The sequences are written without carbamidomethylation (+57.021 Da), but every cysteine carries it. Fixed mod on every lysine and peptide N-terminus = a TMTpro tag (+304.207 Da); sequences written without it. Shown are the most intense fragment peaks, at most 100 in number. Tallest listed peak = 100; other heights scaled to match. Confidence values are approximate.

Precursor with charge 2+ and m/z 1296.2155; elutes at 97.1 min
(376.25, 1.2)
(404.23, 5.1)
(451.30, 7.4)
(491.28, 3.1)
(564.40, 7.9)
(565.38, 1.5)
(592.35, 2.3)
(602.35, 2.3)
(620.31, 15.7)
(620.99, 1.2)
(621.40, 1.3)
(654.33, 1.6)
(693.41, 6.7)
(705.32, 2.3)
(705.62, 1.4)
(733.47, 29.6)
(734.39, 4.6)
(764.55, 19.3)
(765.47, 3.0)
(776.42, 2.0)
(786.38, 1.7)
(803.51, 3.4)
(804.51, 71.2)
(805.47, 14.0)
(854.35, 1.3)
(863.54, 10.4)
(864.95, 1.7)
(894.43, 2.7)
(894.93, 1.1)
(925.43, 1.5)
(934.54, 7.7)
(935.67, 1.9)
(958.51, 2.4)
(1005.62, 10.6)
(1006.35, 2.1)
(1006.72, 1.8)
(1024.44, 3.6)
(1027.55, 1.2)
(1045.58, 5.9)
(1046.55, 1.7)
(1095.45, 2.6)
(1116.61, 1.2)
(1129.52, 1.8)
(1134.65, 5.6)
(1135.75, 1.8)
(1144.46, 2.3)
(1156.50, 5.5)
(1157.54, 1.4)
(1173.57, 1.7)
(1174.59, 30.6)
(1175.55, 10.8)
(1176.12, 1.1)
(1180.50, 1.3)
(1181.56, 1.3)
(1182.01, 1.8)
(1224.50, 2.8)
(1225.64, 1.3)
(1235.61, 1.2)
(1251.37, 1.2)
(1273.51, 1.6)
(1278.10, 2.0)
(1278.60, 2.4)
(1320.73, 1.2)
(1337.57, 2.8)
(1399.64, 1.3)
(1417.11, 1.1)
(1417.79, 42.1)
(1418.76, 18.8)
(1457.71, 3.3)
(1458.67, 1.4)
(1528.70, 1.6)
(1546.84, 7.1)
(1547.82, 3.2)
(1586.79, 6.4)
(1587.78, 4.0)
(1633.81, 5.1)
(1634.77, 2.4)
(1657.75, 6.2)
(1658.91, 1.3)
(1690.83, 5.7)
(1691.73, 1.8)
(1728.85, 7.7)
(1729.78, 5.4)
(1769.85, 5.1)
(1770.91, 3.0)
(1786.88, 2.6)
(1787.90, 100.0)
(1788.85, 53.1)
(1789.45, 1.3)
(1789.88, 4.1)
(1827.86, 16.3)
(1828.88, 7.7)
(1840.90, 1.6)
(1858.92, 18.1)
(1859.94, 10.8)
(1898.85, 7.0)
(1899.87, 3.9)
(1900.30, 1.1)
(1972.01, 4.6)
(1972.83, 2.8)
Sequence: VSELAPGSEPWEAAVAELK (0.99)
Elemental formula: C105[13C]14H189N23[15N]4O36; Monoisotopic mass: 2590.4140 Da; Explained intensity: 89%; Backbone bonds with an ion: 17 of 18; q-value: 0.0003; Source protein: Uncharacterized protein (KY5_5263c, A0A291QEZ6); Location: 84-102; Taxon: Streptomyces formicae; Measured neutral mass: 2590.416 Da; Order taken from the database: P10-W11
Fragment matches:
- y1, 451.30
- y2, 564.40
- y3, 693.41
- y4, 764.55
- y5, 863.54
- y6, 934.54
- y7, 1005.62
- y8, 1134.65
- y10, 1417.79
- y11, 1546.84
- y12, 1633.81
- y13, 1690.83
- y14, 1787.90
- y14 2+, 894.43
- y15, 1858.92
- y16, 1972.01
- b1, 404.23
- b2, 491.28
- b3, 620.31
- b4, 733.47
- b5, 804.51
- b7, 958.51
- b8, 1045.58
- b9, 1174.59
- b11, 1457.71
- b12, 1586.79
- b13, 1657.75
- b14, 1728.85
- b15, 1827.86
- b16, 1898.85
- y14-H2O, 1769.85
- b3-H2O, 602.35
- b9-H2O, 1156.50
- a3, 592.35
- y2 M+1, 565.38
- b4 M+1, 734.39
- y4 M+1, 765.47
- b5 M+1, 805.47
- y6 M+1, 935.67
- b8 M+1, 1046.55
- y8 M+1, 1135.75
- b9-H2O M+1, 1157.54
- b9 M+1, 1175.55
- y10 M+1, 1418.76
- b11 M+1, 1458.67
- y11 M+1, 1547.82
- b12 M+1, 1587.78
- y12 M+1, 1634.77
- b13 M+1, 1658.91
- y13 M+1, 1691.73
- b14 M+1, 1729.78
- y14 M+1, 1788.85
- b15 M+1, 1828.88
- y15 M+1, 1859.94
- b16 M+1, 1899.87
- y16 M+1, 1972.83

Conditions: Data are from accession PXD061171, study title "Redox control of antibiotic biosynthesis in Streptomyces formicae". The analysed material came from Streptomyces formicae. Peptides were produced with trypsin as the protease. Fragmentation: CID; instrument: Orbitrap Eclipse. Fragments were measured at unit resolution, so match them within 0.5 m/z.